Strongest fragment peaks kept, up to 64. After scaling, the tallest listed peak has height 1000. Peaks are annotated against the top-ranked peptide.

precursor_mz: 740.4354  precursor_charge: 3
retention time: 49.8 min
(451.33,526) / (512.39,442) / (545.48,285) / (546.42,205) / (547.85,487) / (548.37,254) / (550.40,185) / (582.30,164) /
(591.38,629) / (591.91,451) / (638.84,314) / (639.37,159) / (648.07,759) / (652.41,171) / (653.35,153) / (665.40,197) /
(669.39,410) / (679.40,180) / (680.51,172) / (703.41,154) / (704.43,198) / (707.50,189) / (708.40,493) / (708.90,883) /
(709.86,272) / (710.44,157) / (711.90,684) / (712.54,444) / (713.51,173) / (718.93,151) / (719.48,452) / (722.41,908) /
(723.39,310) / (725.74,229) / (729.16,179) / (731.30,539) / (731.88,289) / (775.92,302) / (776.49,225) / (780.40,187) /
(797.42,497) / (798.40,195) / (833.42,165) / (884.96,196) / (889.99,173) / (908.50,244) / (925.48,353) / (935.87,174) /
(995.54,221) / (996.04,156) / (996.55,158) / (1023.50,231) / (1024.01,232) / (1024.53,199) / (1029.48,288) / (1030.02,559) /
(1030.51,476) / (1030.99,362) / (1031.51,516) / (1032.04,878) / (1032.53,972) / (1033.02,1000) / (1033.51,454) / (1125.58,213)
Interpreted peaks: y1 at 451.33, b4^2+ at 512.39, b5^2+ at 547.85, b6^2+ at 591.38, b7^2+ at 648.07, y2-NH3 at 652.41, y2 at 669.39, b8^2+ at 711.90, b9^2+ at 775.92, y3-NH3 at 780.40, y3 at 797.42, y3 isotope at 798.40, b10^2+ at 884.96, y4-NH3 at 908.50, y4 at 925.48, b4 at 1023.50, y6 at 1125.58
Match: [+304.2071]-K[+304.2071]NTAASLQQW[+31.9898]K[+304.2071] (0.90)
Modified residues: a TMTpro tag on the N-terminus, a TMTpro tag on K1, dioxidation on W10 and a TMTpro tag on K11
Calculated mass: 2218.2892 Da
Error: -2.2 ppm
Intensity explained: 29%
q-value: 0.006
Measured neutral mass: 2218.284 Da

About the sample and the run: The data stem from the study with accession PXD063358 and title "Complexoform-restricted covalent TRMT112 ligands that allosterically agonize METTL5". This one is from Homo sapiens. Conditions of this sample: strain: Ramos; material: cells; extract: streptavidin enrichment of probe-labelled proteins (protein-directed ABPP); method: TMT multiplex, MS3, Orbitrap; multiplexed conditions: DMSO or competitors FWG-1A, FWG-1B, FWG-2A, FWG-2B (50 µM, 3 h) followed by alkyne probes FWG-3A, FWG-3B, FWG-4A, FWG-4B (10 µM, 1 h); fraction: 10. Protease used: trypsin. Fragmentation mode: CID. Expect fragment mass errors of up to 0.5 m/z.